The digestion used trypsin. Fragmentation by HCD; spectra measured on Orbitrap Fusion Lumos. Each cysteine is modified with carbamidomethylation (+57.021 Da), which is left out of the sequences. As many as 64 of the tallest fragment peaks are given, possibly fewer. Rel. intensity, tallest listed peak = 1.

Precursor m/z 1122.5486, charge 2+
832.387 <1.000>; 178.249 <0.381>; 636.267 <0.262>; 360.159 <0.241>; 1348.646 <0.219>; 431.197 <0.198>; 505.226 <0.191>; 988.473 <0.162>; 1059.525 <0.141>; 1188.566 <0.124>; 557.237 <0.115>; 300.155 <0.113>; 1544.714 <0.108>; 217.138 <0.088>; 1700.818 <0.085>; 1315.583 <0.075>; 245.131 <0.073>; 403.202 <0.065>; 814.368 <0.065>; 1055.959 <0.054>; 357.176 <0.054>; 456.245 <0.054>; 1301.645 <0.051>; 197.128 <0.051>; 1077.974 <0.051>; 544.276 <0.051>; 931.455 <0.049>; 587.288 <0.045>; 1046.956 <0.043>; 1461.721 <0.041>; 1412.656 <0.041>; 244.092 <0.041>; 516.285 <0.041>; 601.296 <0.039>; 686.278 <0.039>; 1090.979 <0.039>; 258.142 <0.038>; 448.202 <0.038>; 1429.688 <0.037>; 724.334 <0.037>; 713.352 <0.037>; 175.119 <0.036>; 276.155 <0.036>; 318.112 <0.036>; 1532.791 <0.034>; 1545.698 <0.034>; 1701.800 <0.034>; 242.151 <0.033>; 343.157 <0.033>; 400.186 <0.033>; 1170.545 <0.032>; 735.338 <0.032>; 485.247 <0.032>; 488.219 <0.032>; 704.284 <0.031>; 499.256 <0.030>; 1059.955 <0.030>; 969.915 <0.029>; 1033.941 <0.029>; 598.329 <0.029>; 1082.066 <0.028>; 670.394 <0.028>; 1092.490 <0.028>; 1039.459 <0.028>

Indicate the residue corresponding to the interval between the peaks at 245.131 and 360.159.
A difference of 115.028 is observed; it matches aspartate (D), residue mass 115.027.

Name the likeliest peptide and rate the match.
MLDAIGVDQIEAGVPVMGGDEK
Probability correct: 99%
Alternative assignments: none found

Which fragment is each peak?
276.155 y2, 448.202 y4, 505.226 y5, 636.267 y6, 735.338 y7, 832.387 y8, 931.455 y9, 988.473 y10, 1059.525 y11, 1188.566 y12, 1301.645 y13, 1429.688 y14, 1544.714 y15, 1700.818 y17, 245.131 b2, 360.159 b3, 431.197 b4, 544.276 b5, 601.296 b6, 258.142 y2-H2O, 814.368 y8-H2O, 1170.545 y12-H2O, 1412.656 y14-NH3, 217.138 a2, 403.202 a4, 516.285 a5, 197.128 int. VP, 242.151 int. QI, 244.092 int. DQ, 300.155 int. LDA, 357.176 int. DQI, 400.186 int. GVDQ, 456.245 int. VDQI, 557.237 int. PVMGGD

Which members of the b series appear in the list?
b2, b3, b4, b5 and b6.

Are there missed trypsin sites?
It has none.

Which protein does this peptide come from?
Pyruvate carboxyltransferase (Moth_1938, Q2RH53), residues 34 to 55; it is shared, with other genes numbering 2.

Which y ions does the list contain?
y2, y4, y5, y6, y7, y8, y9, y10, y11, y12, y13, y14, y15 and y17.